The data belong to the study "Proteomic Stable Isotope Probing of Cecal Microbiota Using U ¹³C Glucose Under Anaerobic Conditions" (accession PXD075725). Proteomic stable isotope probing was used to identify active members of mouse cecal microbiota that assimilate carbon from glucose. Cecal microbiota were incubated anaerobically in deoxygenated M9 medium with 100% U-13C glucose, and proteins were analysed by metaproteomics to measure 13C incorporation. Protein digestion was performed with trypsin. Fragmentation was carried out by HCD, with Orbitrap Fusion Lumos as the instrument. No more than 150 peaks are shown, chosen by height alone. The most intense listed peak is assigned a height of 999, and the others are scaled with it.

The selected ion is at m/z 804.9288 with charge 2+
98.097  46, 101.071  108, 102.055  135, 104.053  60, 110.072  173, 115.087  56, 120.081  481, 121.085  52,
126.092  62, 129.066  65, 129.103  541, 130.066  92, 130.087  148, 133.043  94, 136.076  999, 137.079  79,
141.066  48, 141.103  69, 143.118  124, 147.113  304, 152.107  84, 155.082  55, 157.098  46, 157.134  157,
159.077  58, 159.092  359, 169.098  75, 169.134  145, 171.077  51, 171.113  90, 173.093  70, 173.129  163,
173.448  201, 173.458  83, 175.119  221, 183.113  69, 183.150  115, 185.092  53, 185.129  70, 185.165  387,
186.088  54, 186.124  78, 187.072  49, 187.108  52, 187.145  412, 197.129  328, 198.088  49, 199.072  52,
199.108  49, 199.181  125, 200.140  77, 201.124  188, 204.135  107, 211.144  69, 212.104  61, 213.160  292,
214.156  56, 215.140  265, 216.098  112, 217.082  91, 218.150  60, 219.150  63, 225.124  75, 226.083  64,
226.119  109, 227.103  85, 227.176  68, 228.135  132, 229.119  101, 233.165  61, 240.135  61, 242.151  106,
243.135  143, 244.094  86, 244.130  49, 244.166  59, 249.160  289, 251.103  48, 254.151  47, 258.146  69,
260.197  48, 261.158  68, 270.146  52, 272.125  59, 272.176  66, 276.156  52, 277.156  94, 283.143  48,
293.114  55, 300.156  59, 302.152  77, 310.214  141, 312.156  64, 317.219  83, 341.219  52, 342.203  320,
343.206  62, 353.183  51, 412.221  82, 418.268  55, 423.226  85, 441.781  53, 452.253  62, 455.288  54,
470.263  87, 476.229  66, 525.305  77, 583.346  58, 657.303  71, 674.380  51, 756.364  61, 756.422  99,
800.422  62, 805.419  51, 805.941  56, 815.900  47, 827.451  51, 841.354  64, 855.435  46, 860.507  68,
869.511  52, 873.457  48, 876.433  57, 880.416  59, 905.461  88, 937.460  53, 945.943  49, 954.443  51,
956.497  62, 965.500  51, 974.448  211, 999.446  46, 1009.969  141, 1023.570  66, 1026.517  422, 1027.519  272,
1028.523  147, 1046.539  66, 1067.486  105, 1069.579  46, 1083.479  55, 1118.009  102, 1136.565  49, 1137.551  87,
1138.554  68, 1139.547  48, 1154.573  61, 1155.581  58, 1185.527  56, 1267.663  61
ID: VLEIQPEYTIFEK
ID confidence: high
Other contenders: none
Calculated mass: 1607.8447 Da; Backbone bonds with an ion: 8 of 12; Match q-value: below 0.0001; Observed mass: 1607.843 Da; Order not fixed by the main ion series: V1-L2, P6-E7, Y8-I10
What each peak is: imm(Y) at 136.076 | y1-H2O at 129.103 | imm(F) at 120.081 | y8 at 1026.517 | a2 at 185.165 | b3 at 342.203 | y1 at 147.113 | b2 at 213.160 | y8 iso1 at 1027.519 | y1-NH3 at 130.087 | y8 iso2 at 1028.523 | imm(E) at 102.055 | imm(Q) at 101.071 | y9-NH3 at 1137.551 | y3 at 423.226 | imm(Y) iso1 at 137.079 | y2-H2O at 258.146 | y9-NH3 iso1 at 1138.554 | y6 at 800.422 | b3 iso1 at 343.206 | y10 at 1267.663 | y9 at 1154.573 | y9 iso1 at 1155.581 | b5 at 583.346 | b4 at 455.288 | y2 at 276.156 | imm(F) iso1 at 121.085 | y9-H2O at 1136.565 | y9-NH3 iso2 at 1139.547